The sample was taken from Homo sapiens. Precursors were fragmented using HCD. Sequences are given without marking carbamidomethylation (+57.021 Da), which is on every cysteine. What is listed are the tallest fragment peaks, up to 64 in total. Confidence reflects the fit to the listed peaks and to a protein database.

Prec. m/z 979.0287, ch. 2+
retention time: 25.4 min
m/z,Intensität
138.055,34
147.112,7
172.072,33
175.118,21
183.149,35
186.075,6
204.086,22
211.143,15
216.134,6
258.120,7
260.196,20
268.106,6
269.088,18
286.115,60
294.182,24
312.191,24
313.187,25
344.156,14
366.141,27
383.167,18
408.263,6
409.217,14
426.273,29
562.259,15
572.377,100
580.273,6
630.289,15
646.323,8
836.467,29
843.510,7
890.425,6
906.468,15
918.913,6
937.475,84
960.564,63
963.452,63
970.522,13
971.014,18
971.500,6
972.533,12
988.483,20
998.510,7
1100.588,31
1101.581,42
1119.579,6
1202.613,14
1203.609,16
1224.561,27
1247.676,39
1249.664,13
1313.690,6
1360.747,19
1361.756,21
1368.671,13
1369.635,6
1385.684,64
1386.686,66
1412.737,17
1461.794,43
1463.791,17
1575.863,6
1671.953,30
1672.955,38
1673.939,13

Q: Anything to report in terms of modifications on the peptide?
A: Modifications to report: none.

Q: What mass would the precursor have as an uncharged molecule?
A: It comes to 1956.043 Da, via (m/z − 1.00728) × 2.

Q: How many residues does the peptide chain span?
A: 17 amino acid residues.

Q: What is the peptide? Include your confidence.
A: NGNPITIFQERDPSKIK
Match probability: 99%

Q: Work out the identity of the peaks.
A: {"572.377": "y5", "1386.686": "b12 isotope", "1385.684": "b12", "286.115": "b3", "1461.794": "y12", "1101.581": "y9 isotope", "1247.676": "y10", "1672.955": "y14 isotope", "172.072": "b2", "1100.588": "y9", "1671.953": "y14", "426.273": "int(PSKI)", "836.467": "y14²⁺", "366.141": "b4-NH3", "313.187": "int(PSK)", "312.191": "int(PIT)", "294.182": "int(PIT-H2O)", "1361.756": "y11 isotope", "260.196": "y2", "1360.747": "y11", "269.088": "b3-NH3", "383.167": "b4", "970.522": "parent-NH3²⁺", "1368.671": "b12-NH3", "972.533": "y8", "147.112": "y1", "843.510": "y7", "258.120": "a3", "268.106": "b3-H2O", "580.273": "b6-NH3"}

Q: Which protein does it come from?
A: Glyceraldehyde-3-phosphate dehydrogenase (GAPDH, P04406), residues 70 to 86.

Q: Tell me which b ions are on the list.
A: b2, b3, b4 and b12.